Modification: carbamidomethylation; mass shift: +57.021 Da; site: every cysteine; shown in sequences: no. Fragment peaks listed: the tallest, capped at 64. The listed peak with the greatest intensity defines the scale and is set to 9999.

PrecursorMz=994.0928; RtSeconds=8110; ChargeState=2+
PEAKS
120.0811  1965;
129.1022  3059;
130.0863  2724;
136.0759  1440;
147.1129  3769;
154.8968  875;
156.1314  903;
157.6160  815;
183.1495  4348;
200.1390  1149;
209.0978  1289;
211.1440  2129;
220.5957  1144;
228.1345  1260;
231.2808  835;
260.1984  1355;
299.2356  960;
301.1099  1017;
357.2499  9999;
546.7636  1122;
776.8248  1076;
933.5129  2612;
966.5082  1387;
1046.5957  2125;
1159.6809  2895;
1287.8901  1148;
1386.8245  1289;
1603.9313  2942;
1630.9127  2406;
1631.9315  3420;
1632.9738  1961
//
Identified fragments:
129.1022	y1-H2O
130.0863	y1-NH3
147.1129	y1
183.1495	int PL-CO
200.1390	int LN-CO
211.1440	int PL
228.1345	int LN
260.1984	y2
357.2499	y3
933.5129	b8
1046.5957	b9
1159.6809	b10
1386.8245	b12
1630.9127	b14
Likeliest peptide: [Gln->pyro-Glu]-QDIRPLNIIILNLMPLK - 90%
Error: +0.5 ppm; Share of listed intensity explained: 63%; Measured neutral mass: 1986.171 Da

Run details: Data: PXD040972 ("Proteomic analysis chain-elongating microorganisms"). The sample: organism: Clostridium kluyveri-dominated enrichment culture; material: cell pellet; medium: mineral medium. Peptides were produced with trypsin as the protease. Instrument: Q Exactive; fragmentation: HCD.